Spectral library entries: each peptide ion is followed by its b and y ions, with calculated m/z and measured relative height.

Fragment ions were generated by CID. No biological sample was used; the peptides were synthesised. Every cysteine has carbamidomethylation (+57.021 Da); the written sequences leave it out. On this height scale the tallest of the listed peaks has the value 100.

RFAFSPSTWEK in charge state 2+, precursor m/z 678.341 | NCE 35
276.155 | 16 <y2>
304.177 | 2 <b2>
353.687 | 2 <b6++>
375.214 | 5 <b3>
397.203 | 1 <b7++>
417.703 | 6 <y7++>
447.727 | 1 <b8++>
462.235 | 27 <y3>
491.237 | 1 <y8++>
522.282 | 26 <b4>
526.756 | 4 <y9++>
540.767 | 4 <b9++>
563.282 | 23 <y4>
600.290 | 2 <y10++>
605.288 | 8 <b10++>
609.314 | 46 <b5>
650.314 | 17 <y5>
706.367 | 3 <b6>
747.367 | 33 <y6>
793.399 | 26 <b7>
834.399 | 16 <y7>
894.447 | 82 <b8>
981.468 | 6 <y8>
1052.505 | 22 <y9>
1080.526 | 80 <b9>
1199.573 | 17 <y10>
1209.569 | 100 <b10>

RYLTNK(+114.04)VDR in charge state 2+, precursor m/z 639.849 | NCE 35
290.146 | 1 <y2>
320.172 | 1 <b2>
389.214 | 2 <y3>
433.256 | 3 <b3>
495.280 | 1 <b7++>
534.303 | 3 <b4>
552.793 | 4 <b8++>
561.799 | 3 <y8++>
631.352 | 100 <y4>
648.346 | 3 <b5>
745.395 | 2 <y5>
846.443 | 6 <y6>
890.484 | 3 <b6>
959.527 | 6 <y7>
989.553 | 5 <b7>
1104.580 | 46 <b8>
1122.590 | 15 <y8>

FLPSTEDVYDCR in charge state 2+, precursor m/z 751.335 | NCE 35
335.150 | 4 <y2>
450.177 | 1 <y3>
613.240 | 4 <y4>
621.259 | 100 <y10++>
677.801 | 1 <y11++>
712.308 | 2 <y5>
827.335 | 2 <y6>
889.430 | 2 <b8>
956.378 | 2 <y7>
1057.426 | 2 <y8>
1167.520 | 1 <b10>
1241.510 | 8 <y10>

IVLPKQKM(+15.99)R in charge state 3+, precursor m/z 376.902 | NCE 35
213.160 | 9 <b2>
326.244 | 1 <b3>
353.705 | 3 <y5++>
402.231 | 14 <y6++>
450.249 | 2 <y3>
458.773 | 100 <y7++>
477.794 | 2 <b8++>
508.308 | 16 <y8++>

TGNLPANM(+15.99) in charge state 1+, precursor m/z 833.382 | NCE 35
280.096 | 4 <y2>
351.133 | 1 <y3>
386.203 | 2 <b4>
448.186 | 100 <y4>
483.256 | 1 <b5>
554.293 | 5 <b6>
561.270 | 9 <y5>
668.336 | 10 <b7>
675.313 | 2 <y6>

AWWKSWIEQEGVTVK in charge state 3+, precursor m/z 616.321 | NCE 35
258.124 | 11 <b2>
347.229 | 5 <y3>
380.714 | 3 <y7++>
444.203 | 2 <b3>
445.235 | 3 <y8++>
446.297 | 2 <y4>
479.750 | 2 <b7++>
501.777 | 4 <y9++>
503.319 | 13 <y5>
544.272 | 9 <b8++>
572.298 | 3 <b4>
594.817 | 2 <y10++>
608.301 | 8 <b9++>
632.361 | 8 <y6>
638.333 | 2 <y11++>
659.330 | 2 <b5>
672.822 | 6 <b10++>
701.333 | 3 <b11++>
702.380 | 16 <y12++>
750.867 | 4 <b12++>
760.420 | 14 <y7>
795.420 | 100 <y13++>
801.391 | 5 <b13++>
845.409 | 4 <b6>
850.925 | 2 <b14++>
889.463 | 8 <y8>
958.493 | 9 <b7>
1087.536 | 3 <b8>

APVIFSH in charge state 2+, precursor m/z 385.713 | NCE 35
156.077 | 11 <y1>
169.097 | 17 <b2>
243.109 | 4 <y2>
268.166 | 14 <b3>
301.668 | 8 <y5++>
350.195 | 100 <y6++>
390.177 | 7 <y3>
503.261 | 36 <y4>
528.318 | 3 <b5>
602.330 | 42 <y5>
615.350 | 1 <b6>
699.382 | 2 <y6>

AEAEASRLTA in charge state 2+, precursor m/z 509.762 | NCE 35
191.103 | 4 <y2>
201.087 | 14 <b2>
272.124 | 4 <b3>
304.187 | 3 <y3>
358.172 | 2 <b7++>
374.203 | 2 <y7++>
401.167 | 7 <b4>
409.722 | 6 <y8++>
414.714 | 6 <b8++>
460.288 | 19 <y4>
465.238 | 100 <b9++>
472.204 | 5 <b5>
474.243 | 28 <y9++>
547.320 | 7 <y5>
559.236 | 2 <b6>
618.357 | 9 <y6>
715.337 | 3 <b7>
747.400 | 5 <y7>
818.437 | 9 <y8>
828.421 | 9 <b8>
929.469 | 2 <b9>

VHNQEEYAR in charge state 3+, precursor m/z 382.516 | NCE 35
175.119 | 5 <y1>
205.113 | 7 <y3++>
237.135 | 5 <b2>
240.122 | 8 <b4++>
246.156 | 22 <y2>
269.635 | 4 <y4++>
304.643 | 82 <b5++>
334.156 | 5 <y5++>
351.178 | 15 <b3>
369.164 | 89 <b6++>
409.219 | 100 <y3>
450.696 | 11 <b7++>
455.207 | 4 <y7++>
479.236 | 15 <b4>
486.215 | 4 <b8++>
523.736 | 1 <y8++>
538.262 | 55 <y4>
608.279 | 8 <b5>
667.305 | 3 <y5>
737.321 | 3 <b6>

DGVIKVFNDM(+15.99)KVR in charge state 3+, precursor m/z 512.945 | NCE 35
173.056 | 4 <b2>
175.119 | 4 <y1>
272.124 | 21 <b3>
274.187 | 10 <y2>
275.163 | 37 <y4++>
332.676 | 4 <y5++>
385.208 | 6 <b4>
389.697 | 6 <y6++>
402.282 | 12 <y3>
463.232 | 15 <y7++>
494.759 | 27 <b9++>
549.318 | 6 <y4>
568.276 | 12 <b10++>
576.813 | 42 <y9++>
612.372 | 6 <b6>
633.355 | 100 <y10++>
664.345 | 6 <y5>
681.858 | 4 <b12++>
682.890 | 10 <y11++>
711.400 | 4 <y12++>
759.440 | 4 <b7>
778.388 | 6 <y6>
873.483 | 4 <b8>
925.456 | 4 <y7>
988.510 | 13 <b9>
1024.524 | 4 <y8>

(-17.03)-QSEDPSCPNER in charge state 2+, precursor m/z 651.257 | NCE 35
304.162 | 2 <y2>
328.114 | 2 <b3>
430.190 | 59 <y7++>
443.141 | 9 <b4>
487.703 | 20 <y8++>
515.257 | 100 <y4>
540.194 | 7 <b5>
552.225 | 2 <y9++>
627.226 | 19 <b6>
675.288 | 23 <y5>
762.320 | 5 <y6>
787.256 | 19 <b7>
859.373 | 19 <y7>
1127.395 | 3 <b10>

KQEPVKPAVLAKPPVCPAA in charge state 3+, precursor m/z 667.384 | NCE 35
257.161 | 1 <b2>
258.145 | 14 <y3>
386.203 | 5 <b3>
418.175 | 5 <y4>
439.758 | 1 <b8++>
489.293 | 4 <b9++>
545.835 | 10 <b10++>
581.353 | 19 <b11++>
582.325 | 7 <b5>
614.297 | 11 <y6>
645.401 | 37 <b12++>
693.927 | 1 <b13++>
710.420 | 8 <b6>
711.349 | 29 <y7>
791.988 | 18 <b15++>
807.472 | 6 <b7>
839.444 | 8 <y8>
872.003 | 100 <b16++>
910.482 | 11 <y9>
936.524 | 25 <y18++>
977.578 | 2 <b9>
1023.566 | 6 <y10>
1090.662 | 2 <b10>
1122.634 | 2 <y11>
1161.699 | 3 <b11>
1290.724 | 2 <y13>

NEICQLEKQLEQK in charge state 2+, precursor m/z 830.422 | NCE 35
244.093 | 7 <b2>
275.171 | 11 <y2>
357.177 | 25 <b3>
387.229 | 7 <y6++>
404.214 | 8 <y3>
451.751 | 1 <y7++>
508.247 | 1 <b8++>
517.208 | 29 <b4>
572.322 | 12 <y9++>
628.819 | 29 <b10++>
645.266 | 31 <b5>
652.337 | 28 <y10++>
693.340 | 10 <b11++>
708.879 | 100 <y11++>
757.369 | 14 <b12++>
758.350 | 23 <b6>
773.452 | 84 <y6>
887.393 | 22 <b7>
902.494 | 38 <y7>
1015.488 | 39 <b8>
1143.546 | 48 <b9>
1256.630 | 28 <b10>
1303.667 | 49 <y10>
1385.673 | 53 <b11>
1416.752 | 9 <y11>
1513.732 | 13 <b12>